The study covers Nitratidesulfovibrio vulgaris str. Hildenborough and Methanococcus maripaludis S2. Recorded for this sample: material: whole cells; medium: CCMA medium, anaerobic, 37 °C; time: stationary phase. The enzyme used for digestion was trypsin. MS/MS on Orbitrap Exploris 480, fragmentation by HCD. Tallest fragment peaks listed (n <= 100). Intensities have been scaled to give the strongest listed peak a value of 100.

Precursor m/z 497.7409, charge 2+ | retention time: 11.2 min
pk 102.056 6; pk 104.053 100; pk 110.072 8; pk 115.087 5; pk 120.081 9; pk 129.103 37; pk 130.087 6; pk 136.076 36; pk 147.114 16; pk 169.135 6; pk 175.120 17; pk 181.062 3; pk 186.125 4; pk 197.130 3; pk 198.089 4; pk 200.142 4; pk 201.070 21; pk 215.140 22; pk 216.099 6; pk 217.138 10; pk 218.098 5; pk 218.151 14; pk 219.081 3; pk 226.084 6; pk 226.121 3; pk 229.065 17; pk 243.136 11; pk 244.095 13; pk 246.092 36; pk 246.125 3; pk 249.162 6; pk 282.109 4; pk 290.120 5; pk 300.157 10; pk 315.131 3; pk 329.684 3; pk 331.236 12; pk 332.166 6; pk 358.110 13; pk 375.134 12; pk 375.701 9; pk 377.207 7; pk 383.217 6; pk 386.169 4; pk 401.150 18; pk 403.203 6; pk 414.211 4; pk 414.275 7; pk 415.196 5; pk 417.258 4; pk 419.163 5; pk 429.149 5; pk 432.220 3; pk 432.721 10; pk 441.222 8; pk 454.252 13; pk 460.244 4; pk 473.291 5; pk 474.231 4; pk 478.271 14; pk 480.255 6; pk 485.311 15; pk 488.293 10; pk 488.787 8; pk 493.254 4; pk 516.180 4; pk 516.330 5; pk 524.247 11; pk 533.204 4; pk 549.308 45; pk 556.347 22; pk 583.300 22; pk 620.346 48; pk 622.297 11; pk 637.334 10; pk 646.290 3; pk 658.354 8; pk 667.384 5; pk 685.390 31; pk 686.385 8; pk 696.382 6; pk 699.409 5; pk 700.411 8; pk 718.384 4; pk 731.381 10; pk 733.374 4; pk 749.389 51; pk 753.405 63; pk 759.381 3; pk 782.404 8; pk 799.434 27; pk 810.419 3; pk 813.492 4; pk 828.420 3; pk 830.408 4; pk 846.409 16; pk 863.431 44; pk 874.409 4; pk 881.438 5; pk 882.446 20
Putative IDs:
#1 MNEAAM[Oxidation]IAK - 0.99
Calculated monoisotopic mass: 993.4623 Da
Mass error: +4.9 ppm
Explained intensity: 53%
Bond coverage: 8 of 8
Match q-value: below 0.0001
From protein: Tetrahydromethanopterin S-methyltransferase subunit A (mtrA, Q6LWZ0)
Protein positions: 204-212
Measured neutral mass: 993.467 Da
Peak annotations:
102.056  imm(E)
104.053  imm(M)
129.103  y1-H2O
130.087  y1-NH3
147.114  y1
200.142  y2-H2O
218.098  a2
218.151  y2
229.065  b2-NH3
246.092  b2
290.120  internal AAM[Oxidation]
315.131  internal NEA
331.236  y3
332.166  internal AM[Oxidation]I
358.110  b3-NH3
375.134  b3
386.169  internal NEAA
403.203  internal AAM[Oxidation]I
414.275  y4-CH4SO
419.163  internal EAAM[Oxidation]
429.149  b4-NH3
432.220  y8 2+
478.271  y4
485.311  y5-CH4SO
549.308  y5
556.347  y6-CH4SO
620.346  y6
685.390  y7-CH4SO
731.381  y7-H2O
749.389  y7
799.434  y8-CH4SO
846.409  y8-NH3
863.431  y8